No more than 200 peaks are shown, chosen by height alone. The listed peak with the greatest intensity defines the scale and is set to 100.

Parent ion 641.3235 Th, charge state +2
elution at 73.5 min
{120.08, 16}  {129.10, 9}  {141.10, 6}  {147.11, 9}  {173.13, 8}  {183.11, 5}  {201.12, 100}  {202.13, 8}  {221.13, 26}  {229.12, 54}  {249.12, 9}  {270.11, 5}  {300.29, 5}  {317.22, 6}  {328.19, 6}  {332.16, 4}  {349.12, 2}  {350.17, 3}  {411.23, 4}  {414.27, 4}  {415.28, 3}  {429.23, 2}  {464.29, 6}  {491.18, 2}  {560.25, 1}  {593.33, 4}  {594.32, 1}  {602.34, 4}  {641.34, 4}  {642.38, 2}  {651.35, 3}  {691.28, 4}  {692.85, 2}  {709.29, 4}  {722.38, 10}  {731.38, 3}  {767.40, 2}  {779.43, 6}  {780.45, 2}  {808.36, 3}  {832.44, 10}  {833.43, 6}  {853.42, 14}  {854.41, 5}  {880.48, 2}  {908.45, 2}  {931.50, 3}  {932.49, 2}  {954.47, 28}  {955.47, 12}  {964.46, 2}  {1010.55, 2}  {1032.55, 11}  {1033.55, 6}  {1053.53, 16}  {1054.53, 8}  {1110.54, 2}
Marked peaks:
imm(F)	120.08
y1-H2O	129.10
y1	147.11
a2	201.12
a2 isotope	202.13
b2	229.12
y3	317.22
b3	328.19
b4-H2O	411.23
b4	429.23
y4	464.29
int TMEE	491.18
y5	593.33
y6	722.38
y7	853.42
y7 isotope	854.41
y8	954.47
y8 isotope	955.47
y9	1053.53
y9 isotope	1054.53
Possible peptides: {"DIVTMEEFAVK": "99%"}
Modified residues: none | Formula: C57H92N12O19S | Intensity explained: 66% | Bonds covered: 8 of 10 | Order not fixed by the main ion series: D1-I2, A9-V10

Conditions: Species of origin: Plasmodium falciparum 3D7. Experimental condition: strain: 3D7. Digest: trypsin. Which instrument and fragmentation? Q Exactive HF-X and HCD.